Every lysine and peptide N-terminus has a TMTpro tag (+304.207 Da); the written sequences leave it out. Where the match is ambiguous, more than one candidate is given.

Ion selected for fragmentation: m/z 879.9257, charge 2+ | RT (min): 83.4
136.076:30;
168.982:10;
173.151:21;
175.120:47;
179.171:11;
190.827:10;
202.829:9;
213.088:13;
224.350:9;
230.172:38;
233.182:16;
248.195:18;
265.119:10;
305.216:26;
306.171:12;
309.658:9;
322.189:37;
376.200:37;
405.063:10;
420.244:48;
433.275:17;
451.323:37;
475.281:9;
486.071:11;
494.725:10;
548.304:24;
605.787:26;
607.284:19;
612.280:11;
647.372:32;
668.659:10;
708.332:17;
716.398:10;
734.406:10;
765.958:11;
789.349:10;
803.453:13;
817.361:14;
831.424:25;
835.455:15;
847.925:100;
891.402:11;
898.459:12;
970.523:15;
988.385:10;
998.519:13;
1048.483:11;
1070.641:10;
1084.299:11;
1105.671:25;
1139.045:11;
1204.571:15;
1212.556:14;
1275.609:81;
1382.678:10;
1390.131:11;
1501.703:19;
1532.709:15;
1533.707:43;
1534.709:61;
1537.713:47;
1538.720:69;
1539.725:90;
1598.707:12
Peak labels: y1 175.120; y2 322.189; b1 420.244; b3 548.304; b4 647.372; b5 734.406; b6 835.455; b7 998.519; y8-CH4SO 1048.483; y10-CH4SO 1204.571; y11-CH4SO 1275.609; b5-H2O 716.398; a7 970.523; parent-CH4SO++ 847.925; imm. Y 136.076; intact tag 305.216
Top hit: DAGVSTYM[Oxidation]YEFR
Certainty: 0.99
Precursor mass error: +6.4 ppm; Share of listed intensity explained: 35%; Bonds covered: 8 of 11; Neutral mass: 1757.837 Da

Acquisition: Sample species: Mus musculus. Sample conditions: run type: fraction series; material: cerebellum; fraction: 64. Proteolysis was carried out with trypsin. Acquisition: HCD on Orbitrap Exploris 480.